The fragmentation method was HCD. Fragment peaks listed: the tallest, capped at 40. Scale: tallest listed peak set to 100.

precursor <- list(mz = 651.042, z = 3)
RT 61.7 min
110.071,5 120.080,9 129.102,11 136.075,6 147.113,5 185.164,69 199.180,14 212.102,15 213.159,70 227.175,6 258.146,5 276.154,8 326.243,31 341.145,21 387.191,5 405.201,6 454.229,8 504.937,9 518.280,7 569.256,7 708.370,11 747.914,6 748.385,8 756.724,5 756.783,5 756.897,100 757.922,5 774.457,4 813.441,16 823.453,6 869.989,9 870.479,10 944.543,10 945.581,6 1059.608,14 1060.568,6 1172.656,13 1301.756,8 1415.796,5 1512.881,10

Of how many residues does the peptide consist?
17 residues long.

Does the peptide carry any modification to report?
Negative.

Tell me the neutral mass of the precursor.
1950.104 Da; that is (m/z − 1.00728) times 3.

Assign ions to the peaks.
147.113 y1 +K | 276.154 y2 +E | 405.201 y3 +E | 518.280 y4 +L | 944.543 y8 | 1172.656 y10 +ID | 708.370 y12(2+) +NE | 756.897 y13(2+) +P | 813.441 y14(2+) +L | 869.989 y15(2+) +L | 213.159 b2 +IV | 326.243 b3 +L | 129.102 y1-18 | 258.146 y2-18 | 387.191 y3-18 | 870.479 y7-17 | 748.385 y13-17(2+) | 185.164 a2 | 199.180 internal LL-28 | 212.102 internal PN | 227.175 internal LL | 341.145 internal PNE | 454.229 internal LPNE | 569.256 internal PNEID

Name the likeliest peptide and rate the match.
IVLLPNEIDGLQKLEEK (99%)

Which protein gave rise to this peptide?
Serpin B3 (SERPINB3, P29508), residues 244 to 260; number of other genes with the same peptide: 1.